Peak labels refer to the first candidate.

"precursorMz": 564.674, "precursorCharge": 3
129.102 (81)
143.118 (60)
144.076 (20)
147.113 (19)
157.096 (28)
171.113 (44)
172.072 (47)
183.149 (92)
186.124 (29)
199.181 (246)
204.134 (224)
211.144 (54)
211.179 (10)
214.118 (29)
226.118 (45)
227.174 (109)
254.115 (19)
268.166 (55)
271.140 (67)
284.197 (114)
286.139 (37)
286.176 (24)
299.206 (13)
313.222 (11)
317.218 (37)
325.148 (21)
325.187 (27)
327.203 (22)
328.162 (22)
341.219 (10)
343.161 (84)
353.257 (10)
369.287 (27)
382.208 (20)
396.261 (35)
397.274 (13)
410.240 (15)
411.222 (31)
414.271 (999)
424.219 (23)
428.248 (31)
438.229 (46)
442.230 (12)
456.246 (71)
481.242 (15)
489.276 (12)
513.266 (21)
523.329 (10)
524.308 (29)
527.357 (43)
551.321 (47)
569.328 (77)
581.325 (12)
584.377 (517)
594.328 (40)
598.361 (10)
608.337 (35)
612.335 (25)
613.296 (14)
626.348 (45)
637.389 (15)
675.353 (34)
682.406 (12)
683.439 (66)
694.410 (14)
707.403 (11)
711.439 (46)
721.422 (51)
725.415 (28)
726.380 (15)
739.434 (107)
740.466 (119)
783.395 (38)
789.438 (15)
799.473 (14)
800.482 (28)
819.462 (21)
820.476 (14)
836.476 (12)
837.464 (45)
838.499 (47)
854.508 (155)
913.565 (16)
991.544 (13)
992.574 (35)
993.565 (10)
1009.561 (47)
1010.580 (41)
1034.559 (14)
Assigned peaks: 147.113 = y1 | 204.134 = y2 | 317.218 = y3 | 414.271 = y4 | 527.357 = y5 | 584.377 = y6 | 683.439 = y7 | 740.466 = y8 | 854.508 = y9 | 227.174 = b2 | 284.197 = b3 | 397.274 = b4 | 569.328 = b6 | 682.406 = b7 | 739.434 = b8 | 838.499 = b9 | 1009.561 = b11 | 129.102 = y1-H2O | 186.124 = y2-H2O | 299.206 = y3-H2O | 396.261 = y4-H2O | 993.565 = y11-NH3 | 551.321 = b6-H2O | 721.422 = b8-H2O | 991.544 = b11-H2O | 199.181 = a2 | 369.287 = a4 | 711.439 = a8 | 143.118 = int. LG-CO | 144.076 = int. NG-CO | 157.096 = int. GV | 171.113 = int. LG | 172.072 = int. NG | 183.149 = int. IP-CO | 211.144 = int. IP | 214.118 = int. VN | 268.166 = int. GIP | 271.140 = int. GVN | 286.139 = int. LGD | 327.203 = int. GVGI | 328.162 = int. GVNG | 341.219 = int. LGLG | 343.161 = int. GLGD
Peptide: ILGLGDLGVNGVGIPIGK (high, 99%)
Modifications: none
Elemental formula: C77H134N20O22
Share of listed intensity explained: 78%
Cleavages seen: 15 of 17
From protein: Malic enzyme (SMACR_02528, A0A8S8ZTS4)
Taxon: Sordaria macrospora
Observed mass: 1691.000 Da
Residues the ladder does not order: G5-D6

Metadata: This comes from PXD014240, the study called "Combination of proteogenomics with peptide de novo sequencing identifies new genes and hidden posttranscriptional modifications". Species sampled: Sordaria macrospora. Recorded for this sample: strain: R19027 (wild type); genotype: wild type; genome: PRJNA391581; material: mycelium; time: 7 days; medium: BMM liquid medium; method: trypsin digestion, pH 8. Cleaved with trypsin.